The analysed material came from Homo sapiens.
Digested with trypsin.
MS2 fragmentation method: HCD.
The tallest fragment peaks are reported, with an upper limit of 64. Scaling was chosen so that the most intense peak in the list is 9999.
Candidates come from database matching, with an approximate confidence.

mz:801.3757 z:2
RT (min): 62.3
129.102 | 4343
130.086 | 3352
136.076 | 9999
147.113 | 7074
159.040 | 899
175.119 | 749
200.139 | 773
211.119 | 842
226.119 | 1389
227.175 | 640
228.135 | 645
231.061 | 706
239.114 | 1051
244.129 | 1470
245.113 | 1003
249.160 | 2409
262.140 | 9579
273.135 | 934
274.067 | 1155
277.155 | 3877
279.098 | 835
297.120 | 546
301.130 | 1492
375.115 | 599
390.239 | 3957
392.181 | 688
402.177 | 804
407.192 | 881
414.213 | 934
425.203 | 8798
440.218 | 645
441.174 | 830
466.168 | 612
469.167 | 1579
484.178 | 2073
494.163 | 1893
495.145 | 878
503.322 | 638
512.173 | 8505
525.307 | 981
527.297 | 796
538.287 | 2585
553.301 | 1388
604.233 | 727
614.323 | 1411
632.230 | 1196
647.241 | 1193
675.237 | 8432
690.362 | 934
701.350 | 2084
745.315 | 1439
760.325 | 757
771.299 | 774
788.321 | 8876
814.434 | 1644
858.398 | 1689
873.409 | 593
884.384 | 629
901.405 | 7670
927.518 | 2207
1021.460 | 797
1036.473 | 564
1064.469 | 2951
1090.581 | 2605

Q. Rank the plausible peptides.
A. [Carbamyl]-DDTHYLLYIYDK [confident, 99%]

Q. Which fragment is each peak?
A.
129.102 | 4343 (y1-18)
130.086 | 3352 (y1-17)
136.076 | 9999 (Y immonium)
147.113 | 7074 (y1)
159.040 | 899 (b1)
175.119 | 749 (?)
200.139 | 773 (?)
211.119 | 842 (int(TH-28))
226.119 | 1389 (?)
227.175 | 640 (int(LL))
228.135 | 645 (?)
231.061 | 706 (?)
239.114 | 1051 (int(TH))
244.129 | 1470 (y2-18)
245.113 | 1003 (y2-17)
249.160 | 2409 (int(YL-28))
262.140 | 9579 (y2)
273.135 | 934 (int(HY-28))
274.067 | 1155 (b2)
277.155 | 3877 (int(YL))
279.098 | 835 (int(YD))
297.120 | 546 (?)
301.130 | 1492 (int(HY))
375.115 | 599 (b3)
390.239 | 3957 (int(YLL))
392.181 | 688 (int(IYD))
402.177 | 804 (int(THY))
407.192 | 881 (y3-18)
414.213 | 934 (int(HYL))
425.203 | 8798 (y3)
440.218 | 645 (int(YIY))
441.174 | 830 (?)
466.168 | 612 (?)
469.167 | 1579 (?)
484.178 | 2073 (a4)
494.163 | 1893 (b4-18)
495.145 | 878 (?)
503.322 | 638 (int(LLYI))
512.173 | 8505 (b4)
525.307 | 981 (?)
527.297 | 796 (int(HYLL))
538.287 | 2585 (y4)
553.301 | 1388 (int(YLLY))
604.233 | 727 (?)
614.323 | 1411 (y9^2+)
632.230 | 1196 (?)
647.241 | 1193 (a5)
675.237 | 8432 (b5)
690.362 | 934 (?)
701.350 | 2084 (y5)
745.315 | 1439 (?)
760.325 | 757 (a6)
771.299 | 774 (?)
788.321 | 8876 (b6)
814.434 | 1644 (y6)
858.398 | 1689 (?)
873.409 | 593 (a7)
884.384 | 629 (?)
901.405 | 7670 (b7)
927.518 | 2207 (y7)
1021.460 | 797 (?)
1036.473 | 564 (a8)
1064.469 | 2951 (b8)
1090.581 | 2605 (y8)